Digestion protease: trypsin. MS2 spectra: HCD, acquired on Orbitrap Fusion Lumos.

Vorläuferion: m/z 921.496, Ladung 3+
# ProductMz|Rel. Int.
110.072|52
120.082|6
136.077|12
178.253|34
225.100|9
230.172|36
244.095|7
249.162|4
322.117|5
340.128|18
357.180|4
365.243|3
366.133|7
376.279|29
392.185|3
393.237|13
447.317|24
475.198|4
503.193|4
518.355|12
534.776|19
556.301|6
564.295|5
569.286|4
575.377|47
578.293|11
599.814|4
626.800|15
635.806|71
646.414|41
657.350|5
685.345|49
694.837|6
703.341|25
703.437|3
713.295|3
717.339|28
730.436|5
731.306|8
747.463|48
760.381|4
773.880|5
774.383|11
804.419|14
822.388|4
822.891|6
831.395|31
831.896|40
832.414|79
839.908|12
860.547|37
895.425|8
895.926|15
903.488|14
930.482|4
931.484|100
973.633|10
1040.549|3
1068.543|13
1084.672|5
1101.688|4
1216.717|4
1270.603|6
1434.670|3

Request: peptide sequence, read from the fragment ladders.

Precursor m/z 921.496 at 3+ works out to 2761.466 Da neutral mass.

Beginning at water plus a proton (19.018), read the y ions from the C-terminus:
y1 376.279: +357.261 = K(+229.16)
y2 447.317: +71.038 = A
y3 518.355: +71.038 = A
y4 575.377: +57.022 = G
y5 646.414: +71.037 = A
y6 747.463: +101.049 = T
y7 860.547: +113.084 = L/I
y8 973.633: +113.086 = L/I
y9 1101.688: +128.055 = Q
y10 1216.717: +115.029 = D
Intact peptide (MH+) less the final y ion: 1545.76 = a gap that this step does not resolve

From a start of one proton (1.007), the b ions read from the N-terminal end:
b1 393.237: +392.230 = Y with the terminal +229.16
b2 556.301: +163.064 = Y
b3 685.345: +129.044 = E
b4 832.414: +147.069 = F
b5 931.484: +99.070 = V
b6 1068.543: +137.059 = H
b8 1270.603: +202.060 = possibly A + M, or D + S

Given the precursor mass, the b ion at 1270.603 and the y ion at 1216.717 break bonds that are 276.16 apart: possibly L/I + Y

These singly charged ions give only part of the sequence: [TMT6plex]-YYEFVH[202.060][276.16]DQLLTAGAAK[TMT6plex]. L is written for L/I.

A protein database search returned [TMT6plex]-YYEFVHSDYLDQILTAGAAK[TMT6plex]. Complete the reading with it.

SD weighs 202.059, for the gap of 202.060.
YL weighs 276.147, for the gap of 276.16.
Peptide mass: 2761.437 Da (calculated).

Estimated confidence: near certain, 99%
Marked peaks: 110.072 [imm H], 120.082 [imm F], 136.077 [imm Y], 225.100 [int. HS], 230.172 [intact tag], 244.095 [int. DQ], 322.117 [int. HSD-H2O], 340.128 [int. HSD], 357.180 [int. LDQ], 365.243 [a1], 366.133 [int. SDY], 376.279 [y1], 392.185 [int. DYL], 393.237 [b1], 447.317 [y2], 503.193 [int. HSDY], 518.355 [y3], 534.776 [b6^2], 556.301 [b2], 569.286 [b7-H2O^2], 575.377 [y4], 578.293 [b7^2], 626.800 [b8-H2O^2], 635.806 [b8^2], 646.414 [y5], 657.350 [a3], 685.345 [b3], 717.339 [b9^2], 730.436 [y6-NH3], 747.463 [y6], 773.880 [b10^2], 804.419 [a4], 822.388 [b11-H2O^2], 822.891 [b11-H2O^2+i], 831.395 [b11^2], 831.896 [b11^2+i], 832.414 [b4], 860.547 [y7], 895.425 [b12^2], 895.926 [b12^2+i], 903.488 [a5], 931.484 [b5], 973.633 [y8], 1040.549 [a6], 1068.543 [b6], 1084.672 [y9-NH3], 1101.688 [y9], 1216.717 [y10], 1270.603 [b8]